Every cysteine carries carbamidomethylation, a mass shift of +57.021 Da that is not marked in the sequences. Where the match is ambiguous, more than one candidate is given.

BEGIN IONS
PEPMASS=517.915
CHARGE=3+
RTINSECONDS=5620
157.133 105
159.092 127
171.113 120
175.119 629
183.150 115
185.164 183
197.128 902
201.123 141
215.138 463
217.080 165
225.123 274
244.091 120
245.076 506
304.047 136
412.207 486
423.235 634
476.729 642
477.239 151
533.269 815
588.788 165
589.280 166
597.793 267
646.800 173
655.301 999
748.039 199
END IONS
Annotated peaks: 175.119 -> y(1) +R | 423.235 -> y(3) +FT | 412.207 -> y(6)++ +RED | 476.729 -> y(7)++ +E | 533.269 -> y(8)++ +L | 597.793 -> y(9)++ +E | 655.301 -> y(10)++ +D | 588.788 -> y(9)-H2O++ | 589.280 -> y(9)-NH3++ | 646.800 -> y(10)-NH3++ | 225.123 -> b(2)-H2O | 215.138 -> a(2) | 217.080 -> DE-CO internal | 245.076 -> DE internal
Sequence: ELDELEREDFTR
Est. probability: 99%
Molecular formula: C65H102N18O26; Calculated mass: 1550.7213 Da; Explained intensity: 74%; Cleavages seen: 7 of 11; Neutral mass: 1550.723 Da; Order not fixed by the main ion series: E1-L2, R7-D9, F10-T11

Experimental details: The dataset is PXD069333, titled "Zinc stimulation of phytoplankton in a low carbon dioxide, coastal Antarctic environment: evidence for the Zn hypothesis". Experimental condition: organism: marine phytoplankton community (marine metagenome); material: seawater particulate biomass on GFF filter; setting: coastal Antarctic surface ocean, shipboard incubation; treatment: unamended control. Proteins were cut into peptides with trypsin. What were the spectra measured on? Orbitrap Fusion.